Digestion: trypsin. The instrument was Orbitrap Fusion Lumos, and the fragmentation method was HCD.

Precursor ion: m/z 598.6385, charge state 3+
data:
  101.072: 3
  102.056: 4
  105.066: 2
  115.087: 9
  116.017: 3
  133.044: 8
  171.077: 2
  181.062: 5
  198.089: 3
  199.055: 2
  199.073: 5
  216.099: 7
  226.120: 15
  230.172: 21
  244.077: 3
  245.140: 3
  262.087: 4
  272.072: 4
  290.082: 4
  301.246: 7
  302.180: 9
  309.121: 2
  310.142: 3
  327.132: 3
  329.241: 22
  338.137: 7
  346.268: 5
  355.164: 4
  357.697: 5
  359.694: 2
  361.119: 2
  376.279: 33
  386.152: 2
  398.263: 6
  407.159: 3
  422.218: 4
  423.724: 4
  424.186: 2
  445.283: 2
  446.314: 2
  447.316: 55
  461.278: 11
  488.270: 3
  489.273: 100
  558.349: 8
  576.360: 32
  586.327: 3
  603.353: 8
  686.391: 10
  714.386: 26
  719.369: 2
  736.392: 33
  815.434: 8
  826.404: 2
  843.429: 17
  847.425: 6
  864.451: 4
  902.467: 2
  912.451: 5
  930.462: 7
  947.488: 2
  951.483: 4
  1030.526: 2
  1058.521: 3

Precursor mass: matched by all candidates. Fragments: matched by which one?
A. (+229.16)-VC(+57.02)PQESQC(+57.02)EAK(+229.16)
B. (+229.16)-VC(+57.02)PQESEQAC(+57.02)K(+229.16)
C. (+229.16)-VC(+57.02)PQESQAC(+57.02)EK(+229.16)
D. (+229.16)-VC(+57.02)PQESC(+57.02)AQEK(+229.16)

A

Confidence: 99%
Labelled peaks:
- 489.273: b2
- 447.316: y2
- 376.279: y1
- 736.392: y4
- 576.360: y3
- 714.386: b4
- 329.241: b1
- 230.172: cleaved tag
- 843.429: b5
- 226.120: int PQ
- 461.278: a2
- 686.391: a4
- 558.349: y3-18
- 133.044: immonium C(cam)
- 815.434: a5
- 301.246: a1
- 930.462: b6
- 216.099: int SQ
- 847.425: y5-17
- 912.451: b6-18
- 290.082: int C(+57.02)E
- 355.164: int PQE
- 864.451: y5
- 272.072: int C(+57.02)E-18
- 951.483: y6
- 423.724: y5-18^2+
- 102.056: immonium E
- 262.087: int C(+57.02)E-28
- 198.089: int SQ-18
- 1058.521: b7
- 101.072: immonium Q
- 586.327: b3
- 386.152: int C(+57.02)PQ
- 902.467: a6
- 826.404: b5-17
- 1030.526: a7
- 359.694: y4-18^2+
- 719.369: y4-17
- 361.119: int C(+57.02)EA